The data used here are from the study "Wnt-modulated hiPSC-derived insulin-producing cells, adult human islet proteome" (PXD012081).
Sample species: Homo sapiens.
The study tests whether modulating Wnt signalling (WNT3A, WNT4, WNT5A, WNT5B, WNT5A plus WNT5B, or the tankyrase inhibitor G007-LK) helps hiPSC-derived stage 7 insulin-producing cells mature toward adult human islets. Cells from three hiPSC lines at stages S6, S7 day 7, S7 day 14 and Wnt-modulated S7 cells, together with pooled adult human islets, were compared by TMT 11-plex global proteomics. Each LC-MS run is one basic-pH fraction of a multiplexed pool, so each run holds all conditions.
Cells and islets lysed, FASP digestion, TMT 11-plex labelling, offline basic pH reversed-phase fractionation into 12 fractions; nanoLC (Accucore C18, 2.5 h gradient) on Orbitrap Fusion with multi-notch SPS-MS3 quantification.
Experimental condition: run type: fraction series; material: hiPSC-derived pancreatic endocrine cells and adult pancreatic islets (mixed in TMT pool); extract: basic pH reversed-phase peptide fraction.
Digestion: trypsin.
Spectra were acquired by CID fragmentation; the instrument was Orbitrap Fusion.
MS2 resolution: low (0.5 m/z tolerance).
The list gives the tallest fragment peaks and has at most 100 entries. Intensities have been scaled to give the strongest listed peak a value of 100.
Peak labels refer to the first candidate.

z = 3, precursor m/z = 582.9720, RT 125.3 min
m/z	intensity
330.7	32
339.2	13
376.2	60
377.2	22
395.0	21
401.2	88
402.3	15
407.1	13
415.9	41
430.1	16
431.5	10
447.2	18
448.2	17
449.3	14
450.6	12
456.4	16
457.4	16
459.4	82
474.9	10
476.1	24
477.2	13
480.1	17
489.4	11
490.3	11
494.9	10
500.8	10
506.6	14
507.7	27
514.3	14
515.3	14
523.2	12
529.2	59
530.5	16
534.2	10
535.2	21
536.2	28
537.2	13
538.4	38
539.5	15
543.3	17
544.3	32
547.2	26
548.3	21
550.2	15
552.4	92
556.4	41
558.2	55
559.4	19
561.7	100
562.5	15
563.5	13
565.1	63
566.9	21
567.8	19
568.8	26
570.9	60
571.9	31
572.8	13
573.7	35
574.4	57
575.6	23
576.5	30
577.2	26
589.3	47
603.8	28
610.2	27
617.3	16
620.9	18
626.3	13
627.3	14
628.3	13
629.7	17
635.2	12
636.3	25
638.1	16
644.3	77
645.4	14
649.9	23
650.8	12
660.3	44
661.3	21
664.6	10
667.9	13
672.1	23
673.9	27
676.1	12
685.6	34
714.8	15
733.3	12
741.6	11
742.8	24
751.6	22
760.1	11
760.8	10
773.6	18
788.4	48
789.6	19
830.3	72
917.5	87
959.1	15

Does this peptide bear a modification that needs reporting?
Yes. Modification entry: a TMT 6/10/11-plex tag on the N-terminus.

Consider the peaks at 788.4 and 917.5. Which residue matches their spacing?
Observed 129.1, residue mass 129.0, matched to glutamate (E).

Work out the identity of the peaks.
y3 +PER: 401.2
y4 +Q: 529.2
y5 +D: 644.3
y6 +W: 830.3
y6++: 415.9
y7++ +E: 480.1
y8++ +Q: 544.3
y10++ +LA: 636.3
y11++ +V: 685.6
b3 +[+229.1629]-FVL: 589.3
b5 +AQ: 788.4
b6 +E: 917.5
b6++: 459.4
b7++ +W: 552.4
b9++ +DQ: 673.9
y5-H2O: 626.3
y5-NH3 or y10-H2O++: 627.3
y3 isotope: 402.3
y5 isotope: 645.4
b5 isotope: 789.6

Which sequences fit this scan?
[+229.1629]-FVLAQEWDQPER 99%

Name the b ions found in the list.
b3, b5, b6, b7 and b9.

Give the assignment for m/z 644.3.
Peak at m/z 644.3, assigned y5: the last 5 residues (DQPER), charge 1+.

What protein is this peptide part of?
Integral membrane protein DGCR2/IDD (DGCR2, P98153), residues 163 to 174.